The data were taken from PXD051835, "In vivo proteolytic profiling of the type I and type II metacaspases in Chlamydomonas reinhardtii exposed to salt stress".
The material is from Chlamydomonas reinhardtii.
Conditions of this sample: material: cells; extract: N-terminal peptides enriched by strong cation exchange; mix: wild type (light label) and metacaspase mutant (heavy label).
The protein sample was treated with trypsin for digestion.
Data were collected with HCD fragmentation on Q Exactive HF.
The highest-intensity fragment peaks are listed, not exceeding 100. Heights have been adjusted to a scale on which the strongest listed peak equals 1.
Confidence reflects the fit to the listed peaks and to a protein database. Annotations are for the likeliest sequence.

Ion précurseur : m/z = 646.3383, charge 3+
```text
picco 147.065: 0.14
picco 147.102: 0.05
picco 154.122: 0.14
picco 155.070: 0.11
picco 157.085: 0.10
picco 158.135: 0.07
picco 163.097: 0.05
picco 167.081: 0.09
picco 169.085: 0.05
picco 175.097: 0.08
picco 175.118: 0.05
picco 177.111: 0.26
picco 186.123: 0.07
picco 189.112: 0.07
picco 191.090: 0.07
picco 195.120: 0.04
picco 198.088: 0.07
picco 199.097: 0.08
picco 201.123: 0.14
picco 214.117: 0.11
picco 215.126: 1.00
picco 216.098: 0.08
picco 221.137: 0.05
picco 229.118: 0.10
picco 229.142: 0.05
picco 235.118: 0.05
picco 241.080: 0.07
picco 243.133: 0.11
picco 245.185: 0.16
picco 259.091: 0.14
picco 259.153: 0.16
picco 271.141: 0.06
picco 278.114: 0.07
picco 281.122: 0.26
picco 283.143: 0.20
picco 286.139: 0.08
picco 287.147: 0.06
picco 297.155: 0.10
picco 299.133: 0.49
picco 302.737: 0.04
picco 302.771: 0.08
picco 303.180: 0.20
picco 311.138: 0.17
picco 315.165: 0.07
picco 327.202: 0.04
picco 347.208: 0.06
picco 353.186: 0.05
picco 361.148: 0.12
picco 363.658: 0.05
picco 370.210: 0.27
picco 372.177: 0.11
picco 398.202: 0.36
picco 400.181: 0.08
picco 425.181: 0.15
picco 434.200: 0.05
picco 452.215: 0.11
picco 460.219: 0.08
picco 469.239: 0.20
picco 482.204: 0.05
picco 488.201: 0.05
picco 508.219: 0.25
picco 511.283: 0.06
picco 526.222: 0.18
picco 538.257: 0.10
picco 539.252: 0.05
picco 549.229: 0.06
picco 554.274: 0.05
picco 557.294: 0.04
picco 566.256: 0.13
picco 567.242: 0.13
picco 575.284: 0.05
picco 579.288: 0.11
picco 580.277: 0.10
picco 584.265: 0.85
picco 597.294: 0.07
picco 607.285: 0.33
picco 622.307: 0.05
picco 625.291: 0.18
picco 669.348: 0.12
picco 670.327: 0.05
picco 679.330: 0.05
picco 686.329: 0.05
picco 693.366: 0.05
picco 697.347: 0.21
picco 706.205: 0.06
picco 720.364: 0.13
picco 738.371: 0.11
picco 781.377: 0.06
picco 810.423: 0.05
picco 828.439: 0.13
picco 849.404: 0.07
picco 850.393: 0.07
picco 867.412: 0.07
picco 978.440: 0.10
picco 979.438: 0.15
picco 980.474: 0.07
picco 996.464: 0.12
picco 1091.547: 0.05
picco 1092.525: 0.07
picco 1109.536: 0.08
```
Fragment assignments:
  245.19 y2
  281.12 internal PSN-H2O
  283.14 a2
  286.14 internal VAD
  297.16 internal NTV-H2O
  299.13 internal PSN
  311.14 b2
  315.17 internal NTV
  398.20 internal PSNV
  400.18 internal NVAD
  425.18 b3
  469.24 internal PSNVA
  508.22 b4-H2O
  526.22 b4
  584.27 internal PSNVAD
  597.29 a5
  607.29 b5-H2O
  625.29 b5
  720.36 b6-H2O
  738.37 b6
  810.42 y8-H2O
  828.44 y8
  849.40 b7-H2O
  850.39 b7-NH3
  867.41 b7
  978.44 b8-H2O
  979.44 b8-NH3
  996.46 b8
  1091.55 b9-H2O
  1092.53 b9-NH3
  1109.54 b9
Rank 1: FYNTVIEELPSNVADLI
Assignment confidence: 0.99
Could also be: n/a
PTMs: none | Calculated mass: 1935.9830 Da | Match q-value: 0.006 | Organism: Chlamydomonas reinhardtii | Neutral mass: 1935.993 Da